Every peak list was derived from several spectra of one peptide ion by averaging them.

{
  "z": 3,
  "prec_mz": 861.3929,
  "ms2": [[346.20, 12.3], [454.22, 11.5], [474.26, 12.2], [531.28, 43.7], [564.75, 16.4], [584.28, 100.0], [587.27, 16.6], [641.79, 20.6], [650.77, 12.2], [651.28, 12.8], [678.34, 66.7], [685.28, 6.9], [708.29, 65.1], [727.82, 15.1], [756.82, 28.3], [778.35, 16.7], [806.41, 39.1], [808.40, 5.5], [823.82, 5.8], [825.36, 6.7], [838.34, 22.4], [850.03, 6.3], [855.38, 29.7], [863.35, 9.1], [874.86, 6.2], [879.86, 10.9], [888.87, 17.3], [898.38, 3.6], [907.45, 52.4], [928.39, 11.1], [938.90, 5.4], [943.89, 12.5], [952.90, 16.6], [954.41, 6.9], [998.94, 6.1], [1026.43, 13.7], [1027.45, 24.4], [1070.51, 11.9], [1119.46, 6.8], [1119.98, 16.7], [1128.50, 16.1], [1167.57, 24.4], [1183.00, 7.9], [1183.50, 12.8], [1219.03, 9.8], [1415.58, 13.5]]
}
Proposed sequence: IDDSRPEDVTGDDPYTQFGQQAK
Confidence in the match: very high
Formula: C109H164N30O43 | Calculated mass: 2581.1569 Da | Intensity explained: 90% | Backbone bonds with an ion: 15 of 22 | Residues whose order the peaks leave open: I1-D3, S4-R5, P6-D8, G11-D12, A22-K23
Interpreted peaks:
346.20,y3
454.22,y8^2
474.26,y4
531.28,y5
564.75,b10^2
584.28,y10^2
587.27,b5
641.79,y11^2
650.77,b12^2
651.28,b12^2+i
678.34,y6
708.29,b13^2
727.82,y13^2
756.82,b14^2
778.35,y14^2
806.41,y7
838.34,b15^2
855.38,precursor-18^3
879.86,b16-18^2
888.87,b16^2
907.45,y8
928.39,b8
943.89,b17-18^2
952.90,b17^2
1026.43,b18^2
1027.45,b9
1070.51,y9
1119.98,y20^2
1128.50,b10
1167.57,y10
1183.00,b21^2
1183.50,b21^2+i
1415.58,b13

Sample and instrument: Source species: Zea mays. Tandem mass spectra were obtained by CID.